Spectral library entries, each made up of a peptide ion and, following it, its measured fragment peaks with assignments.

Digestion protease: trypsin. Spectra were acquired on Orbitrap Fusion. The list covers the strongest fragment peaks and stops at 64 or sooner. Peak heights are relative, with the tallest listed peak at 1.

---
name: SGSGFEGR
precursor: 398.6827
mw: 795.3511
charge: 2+
peaks:
  86.096: 0.12
  99.055: 0.04
  102.055: 0.03  # E immonium
  110.071: 0.02
  112.087: 0.02  # R-17 immonium
  117.066: 0.42  # a2
  120.080: 0.28  # F immonium
  127.050: 0.05  # b2-18
  129.102: 0.22
  130.086: 0.03
  136.075: 0.10
  145.060: 0.76  # b2
  147.112: 0.07
  156.076: 0.03
  158.092: 0.07  # y1-17
  159.076: 0.02  # int. EG-28
  173.426: 0.06
  175.118: 0.20  # y1
  177.102: 0.08  # int. GF-28
  184.071: 0.08
  186.087: 0.10
  187.071: 0.06  # int. EG
  204.097: 0.06  # a3
  205.097: 0.06  # int. GF
  214.082: 0.10  # b3-18
  215.113: 0.05  # y2-17
  232.093: 0.11  # b3
  232.140: 0.57  # y2
  243.109: 0.04
  246.123: 0.05
  247.107: 0.03
  249.123: 0.03  # int. FE-28
  254.629: 0.18  # y4^2+
  271.103: 0.10  # b4-18
  274.118: 0.14  # int. SGF-18
  277.118: 0.04  # int. FE
  283.140: 0.03  # y5^2+
  292.129: 0.04  # int. SGF
  303.144: 0.03
  317.651: 0.33  # y6-18^2+
  326.146: 0.05
  326.656: 0.05  # y6^2+
  334.139: 0.05  # int. GFE
  343.172: 0.08  # y3-18
  344.160: 0.03  # y3-17
  346.161: 0.52  # y7-18^2+
  361.183: 0.78  # y3
  374.672: 0.05
  376.193: 0.03
  380.672: 0.03
  389.678: 0.10  # precursor-18^2+
  390.178: 0.10
  417.255: 0.04
  508.251: 0.56  # y4
  547.265: 0.02  # y5-18
  548.249: 0.04  # y5-17
  565.273: 1.00  # y5
  569.340: 0.06
  575.257: 0.03
  634.294: 0.07  # y6-18
  652.304: 0.62  # y6
  677.343: 0.03
  691.313: 0.05  # y7-18
  709.325: 0.22  # y7
How sure: 99%

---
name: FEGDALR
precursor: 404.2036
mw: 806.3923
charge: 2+
peaks:
  102.055: 0.04  # E immonium
  112.087: 0.01  # R-17 immonium
  120.081: 1.00  # F immonium
  129.102: 0.05
  130.086: 0.01
  136.075: 0.12
  142.122: 0.02
  143.118: 0.03
  147.113: 0.03
  158.092: 0.03  # y1-17
  159.113: 0.05
  169.133: 0.01
  173.091: 0.01
  173.426: 0.02
  175.119: 0.17  # y1
  185.129: 0.01  # int. AL
  186.091: 0.11
  187.108: 0.01
  187.144: 0.03
  197.128: 0.02
  204.102: 0.02
  207.113: 0.04
  215.138: 0.02
  231.112: 0.01
  235.108: 0.02
  244.092: 0.04  # int. GDA
  249.123: 0.53  # a2
  261.155: 0.01
  271.176: 0.03  # y2-17
  277.118: 0.12  # b2
  284.086: 0.01
  288.203: 0.03  # y2
  342.213: 0.02  # y3-17
  345.213: 0.06
  355.125: 0.01
  357.180: 0.01
  359.240: 0.34  # y3
  374.215: 0.01
  416.298: 0.02
  452.265: 0.01
  460.237: 0.01
  474.267: 0.04  # y4
  500.247: 0.01
  513.277: 0.02  # y5-18
  514.264: 0.03  # y5-17
  520.813: 0.05
  521.284: 0.02
  531.288: 0.86  # y5
  570.347: 0.03
  573.322: 0.02
  592.318: 0.09
  612.420: 0.01
  622.322: 0.02
  642.319: 0.09  # y6-18
  644.358: 0.02
  660.329: 0.34  # y6
  693.365: 0.03
How sure: 99%

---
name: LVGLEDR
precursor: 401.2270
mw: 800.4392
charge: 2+
peaks:
  87.100: 0.02
  101.071: 0.02
  102.055: 0.02  # E immonium
  110.071: 0.02
  120.081: 0.03
  129.102: 0.15
  130.086: 0.04
  136.075: 0.09
  142.086: 0.01
  143.118: 0.04  # int. GL-28
  147.113: 0.06
  155.118: 0.03
  158.092: 0.03  # y1-17
  159.113: 0.04
  171.112: 0.03  # int. GL
  171.149: 0.02
  173.128: 0.06
  173.425: 0.06
  175.119: 0.23  # y1
  183.113: 0.01
  183.149: 0.04
  185.165: 0.71  # a2
  187.107: 0.04
  187.144: 0.03
  197.128: 0.01
  199.180: 0.06
  201.123: 0.02
  203.121: 0.02
  213.160: 0.12  # b2
  215.138: 0.01
  223.107: 0.11
  227.175: 0.01
  243.108: 0.02
  244.165: 0.03
  246.156: 0.03
  253.093: 0.02
  258.146: 0.02
  260.197: 0.02
  270.182: 0.03  # b3
  273.119: 0.02  # y2-17
  290.146: 0.12  # y2
  317.194: 0.03
  338.655: 0.02
  339.154: 0.02
  347.667: 0.01
  349.677: 0.02
  366.178: 0.02
  384.152: 0.02
  388.231: 0.03
  417.237: 0.01
  419.189: 0.05  # y3
  426.234: 0.07
  463.233: 0.01
  526.300: 0.01
  532.273: 0.03  # y4
  554.258: 0.02
  572.270: 0.03  # y5-17
  576.327: 0.05
  589.294: 1.00  # y5
  601.367: 0.02
  614.324: 0.02
  641.325: 0.03
  688.360: 0.14  # y6
  754.417: 0.02
How sure: 99%